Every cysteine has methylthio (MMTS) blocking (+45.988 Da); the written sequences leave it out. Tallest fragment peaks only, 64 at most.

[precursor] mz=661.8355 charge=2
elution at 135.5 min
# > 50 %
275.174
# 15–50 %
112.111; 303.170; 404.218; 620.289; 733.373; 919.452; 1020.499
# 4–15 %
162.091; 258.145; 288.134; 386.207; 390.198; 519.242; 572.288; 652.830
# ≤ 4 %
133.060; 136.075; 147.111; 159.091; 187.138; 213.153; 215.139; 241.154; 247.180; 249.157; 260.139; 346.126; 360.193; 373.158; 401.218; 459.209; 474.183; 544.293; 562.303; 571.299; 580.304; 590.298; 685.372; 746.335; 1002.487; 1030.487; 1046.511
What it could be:
#1 [Delta:H(2)C(2)]-YLTWLTDEQK, 55%
Observed mass: 1321.656 Da
Peak labels: y1 (147.111) | y2 (275.174) | y4 (519.242) | y5 (620.289) | y6 (733.373) | y8 (1020.499) | b2 (303.170) | b3 (404.218) | b4 (590.298) | b7 (919.452) | y2-NH3 (258.145) | y8-H2O (1002.487) | b3-H2O (386.207) | b4-H2O (572.288) | b5-H2O (685.372) | b8-H2O (1030.487) | a1 (162.091) | a4 (562.303) | parent-H2O^2+ (652.830) | internal LT (215.139) | internal TW-CO (260.139) | internal TW (288.134) | internal TDE (346.126) | internal LTW (401.218) | internal LTDE (459.209) | internal TDEQ (474.183) | immonium Y (136.075) | immonium W (159.091)

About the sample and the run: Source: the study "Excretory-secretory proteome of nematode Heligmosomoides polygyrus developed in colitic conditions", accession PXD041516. Source organism: Heligmosomoides polygyrus bakeri. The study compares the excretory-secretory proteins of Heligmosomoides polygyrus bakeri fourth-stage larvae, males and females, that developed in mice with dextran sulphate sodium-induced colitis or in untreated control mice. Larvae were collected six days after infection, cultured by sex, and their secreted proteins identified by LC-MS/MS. Experimental condition: material: excretory-secretory products; time: L4 stage (6 days post infection). Peptides were produced with trypsin as the protease. Source instrument: LTQ Orbitrap Elite.